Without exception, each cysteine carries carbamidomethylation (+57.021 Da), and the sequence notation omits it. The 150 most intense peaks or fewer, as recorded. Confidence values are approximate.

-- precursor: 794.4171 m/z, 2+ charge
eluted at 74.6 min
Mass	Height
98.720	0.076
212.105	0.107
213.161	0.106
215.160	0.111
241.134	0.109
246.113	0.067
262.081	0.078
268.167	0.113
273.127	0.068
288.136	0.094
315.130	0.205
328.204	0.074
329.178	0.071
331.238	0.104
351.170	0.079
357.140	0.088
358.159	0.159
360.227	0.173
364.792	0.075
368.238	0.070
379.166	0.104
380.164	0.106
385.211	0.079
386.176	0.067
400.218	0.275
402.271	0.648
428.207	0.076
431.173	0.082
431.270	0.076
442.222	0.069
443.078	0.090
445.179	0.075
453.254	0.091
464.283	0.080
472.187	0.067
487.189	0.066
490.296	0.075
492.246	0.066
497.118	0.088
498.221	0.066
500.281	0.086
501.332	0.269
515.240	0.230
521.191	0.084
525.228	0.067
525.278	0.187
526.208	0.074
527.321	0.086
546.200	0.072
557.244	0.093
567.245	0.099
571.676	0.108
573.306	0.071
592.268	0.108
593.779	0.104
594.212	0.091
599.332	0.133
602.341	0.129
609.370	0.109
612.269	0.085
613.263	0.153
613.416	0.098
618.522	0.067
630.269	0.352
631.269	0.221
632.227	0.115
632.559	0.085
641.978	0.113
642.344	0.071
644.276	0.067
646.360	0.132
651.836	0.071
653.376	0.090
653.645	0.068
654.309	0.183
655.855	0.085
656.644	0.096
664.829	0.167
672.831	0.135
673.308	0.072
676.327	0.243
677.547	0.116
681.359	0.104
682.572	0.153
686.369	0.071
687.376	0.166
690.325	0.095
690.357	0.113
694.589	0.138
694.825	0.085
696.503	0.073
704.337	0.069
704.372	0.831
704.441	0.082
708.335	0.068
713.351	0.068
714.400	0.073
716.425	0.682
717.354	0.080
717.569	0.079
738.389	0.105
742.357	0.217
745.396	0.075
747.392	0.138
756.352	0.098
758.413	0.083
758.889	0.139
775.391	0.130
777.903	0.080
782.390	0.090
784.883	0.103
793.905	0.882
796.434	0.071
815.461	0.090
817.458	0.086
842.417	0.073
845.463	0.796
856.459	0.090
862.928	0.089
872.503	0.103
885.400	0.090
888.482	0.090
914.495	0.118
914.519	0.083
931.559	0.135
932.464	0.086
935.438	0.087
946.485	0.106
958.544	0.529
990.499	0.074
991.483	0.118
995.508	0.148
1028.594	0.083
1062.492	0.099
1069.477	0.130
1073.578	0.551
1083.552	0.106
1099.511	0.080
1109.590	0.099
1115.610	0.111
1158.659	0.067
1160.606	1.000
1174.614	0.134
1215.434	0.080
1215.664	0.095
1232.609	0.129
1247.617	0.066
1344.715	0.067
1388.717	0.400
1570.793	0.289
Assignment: AQDLSDLENTVAALK
Reliability: almost certain, 99%
PTMs: none
Formula: C67H114N18O26
Precursor mass error: +2.8 ppm
Intensity explained: 33%
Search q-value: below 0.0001
Protein: Leucine zipper transcription factor-like protein 1 (LZTFL1, Q3ZBL4)
Residues: 205-219
What each peak is:
1160.606 y11
845.463 y8
716.425 y7
402.271 y4
1073.578 y10
958.544 y9
1388.717 y13
630.269 b6
400.218 a4
501.332 y5
515.240 b5
631.269 b6 M+1
315.130 b3
358.159 internal DLE
758.889 y14^2
1069.477 b10-H2O
331.238 y3
612.269 b6-H2O
431.173 internal DLSD
428.207 b4
498.221 b5-NH3

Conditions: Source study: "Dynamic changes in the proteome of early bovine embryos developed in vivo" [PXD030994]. The biological source of the sample is Bos taurus. Proteins were subjected to digestion with trypsin. The mass spectrometer used for acquisition was timsTOF Pro.